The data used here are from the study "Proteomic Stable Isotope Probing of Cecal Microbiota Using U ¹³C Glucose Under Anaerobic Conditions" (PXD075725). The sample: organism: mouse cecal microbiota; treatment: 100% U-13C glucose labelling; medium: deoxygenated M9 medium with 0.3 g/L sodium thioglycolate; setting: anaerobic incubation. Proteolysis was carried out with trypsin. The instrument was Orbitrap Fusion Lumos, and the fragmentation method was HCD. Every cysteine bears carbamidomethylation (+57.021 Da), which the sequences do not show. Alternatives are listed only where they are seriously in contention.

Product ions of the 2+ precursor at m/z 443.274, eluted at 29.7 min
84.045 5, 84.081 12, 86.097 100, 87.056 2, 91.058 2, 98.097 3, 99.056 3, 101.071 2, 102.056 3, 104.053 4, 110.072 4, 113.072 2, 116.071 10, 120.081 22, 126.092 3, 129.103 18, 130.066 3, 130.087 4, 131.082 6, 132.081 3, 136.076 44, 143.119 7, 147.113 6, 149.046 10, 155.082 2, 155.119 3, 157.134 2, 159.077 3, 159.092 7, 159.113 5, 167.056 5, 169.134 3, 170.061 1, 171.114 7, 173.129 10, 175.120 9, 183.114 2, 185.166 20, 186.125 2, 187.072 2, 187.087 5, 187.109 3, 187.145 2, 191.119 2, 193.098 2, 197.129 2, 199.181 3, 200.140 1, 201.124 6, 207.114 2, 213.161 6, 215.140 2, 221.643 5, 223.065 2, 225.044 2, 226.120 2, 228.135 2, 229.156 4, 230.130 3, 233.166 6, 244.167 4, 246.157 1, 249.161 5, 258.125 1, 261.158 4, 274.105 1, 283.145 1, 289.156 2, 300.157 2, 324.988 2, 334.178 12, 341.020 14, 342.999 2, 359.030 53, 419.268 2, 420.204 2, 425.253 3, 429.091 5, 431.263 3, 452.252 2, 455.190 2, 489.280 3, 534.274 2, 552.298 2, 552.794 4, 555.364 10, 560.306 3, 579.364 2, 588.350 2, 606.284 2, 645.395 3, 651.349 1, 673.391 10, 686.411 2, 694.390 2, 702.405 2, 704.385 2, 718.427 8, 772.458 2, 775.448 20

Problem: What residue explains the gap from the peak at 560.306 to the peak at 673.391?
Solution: Gap 113.085: leucine or isoleucine (L/I), residue mass 113.084.

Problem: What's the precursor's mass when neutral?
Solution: Computed: 884.533 Da. Method: (m/z − 1.00728) × 2.

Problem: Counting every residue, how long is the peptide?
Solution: 9 residues in total.

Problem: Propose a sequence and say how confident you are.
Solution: IVLEGLGGK
Certainty: near certain

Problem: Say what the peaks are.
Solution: 147.113 -> y1; 261.158 -> y3; 431.263 -> y5; 560.306 -> y6; 673.391 -> y7; 772.458 -> y8; 213.161 -> b2; 129.103 -> y1-H2O; 130.087 -> y1-NH3; 186.125 -> y2-H2O; 187.109 -> y2-NH3; 185.166 -> a2; 228.135 -> GLG internal; 300.157 -> LEG internal; 84.045 -> E-H2O immonium; 84.081 -> K-NH3 immonium; 86.097 -> L/I immonium; 102.056 -> E immonium

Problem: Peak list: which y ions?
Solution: y1, y3, y5, y6, y7 and y8.

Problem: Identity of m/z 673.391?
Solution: Ion: y7. m/z: 673.391. Corresponds to the last 7 residues (LEGLGGK), charge 1+.